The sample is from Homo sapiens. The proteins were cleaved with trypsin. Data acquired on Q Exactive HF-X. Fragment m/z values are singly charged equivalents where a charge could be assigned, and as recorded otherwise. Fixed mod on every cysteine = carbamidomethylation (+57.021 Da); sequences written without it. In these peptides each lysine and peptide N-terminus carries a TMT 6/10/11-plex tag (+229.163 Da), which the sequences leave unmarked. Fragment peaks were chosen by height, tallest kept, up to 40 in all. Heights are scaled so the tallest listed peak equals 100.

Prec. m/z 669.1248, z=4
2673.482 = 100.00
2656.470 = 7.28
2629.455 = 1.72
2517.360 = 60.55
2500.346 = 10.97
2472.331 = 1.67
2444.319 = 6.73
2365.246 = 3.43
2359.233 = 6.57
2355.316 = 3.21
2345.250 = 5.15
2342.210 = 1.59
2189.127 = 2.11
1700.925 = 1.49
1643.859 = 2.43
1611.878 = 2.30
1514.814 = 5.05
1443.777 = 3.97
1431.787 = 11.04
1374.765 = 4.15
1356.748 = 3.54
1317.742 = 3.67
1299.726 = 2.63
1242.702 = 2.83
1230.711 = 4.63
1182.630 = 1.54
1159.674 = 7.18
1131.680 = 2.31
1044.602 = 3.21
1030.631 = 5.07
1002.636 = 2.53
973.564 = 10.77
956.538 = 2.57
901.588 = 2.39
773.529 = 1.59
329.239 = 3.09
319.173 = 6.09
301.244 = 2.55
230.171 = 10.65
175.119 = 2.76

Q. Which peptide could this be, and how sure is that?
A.
1) VSKQEEASGGPTAPKAESGR: confident, 99%

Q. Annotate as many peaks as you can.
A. 175.119 is y1 | 319.173 is y3 | 973.564 is y7 | 1044.602 is y8 | 1242.702 is y10 | 1299.726 is y11 | 1356.748 is y12 | 1443.777 is y13 | 1514.814 is y14 | 1643.859 is y15 | 2345.250 is y19 | 329.239 is b1 | 773.529 is b3 | 901.588 is b4 | 1030.631 is b5 | 1159.674 is b6 | 1230.711 is b7 | 1317.742 is b8 | 1374.765 is b9 | 1431.787 is b10 | 1700.925 is b13 | 2355.316 is b17 | 956.538 is y7-NH3 | 1611.878 is b12-H2O | 301.244 is a1 | 1002.636 is a5 | 1131.680 is a6 | 2673.482 is parent | 230.171 is whole tag

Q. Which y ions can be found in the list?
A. y1, y3, y7, y8, y10, y11, y12, y13, y14, y15 and y19.

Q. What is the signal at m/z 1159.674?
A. It is b6 at m/z 1159.674: the first 6 residues (VSKQEE), charge 1+.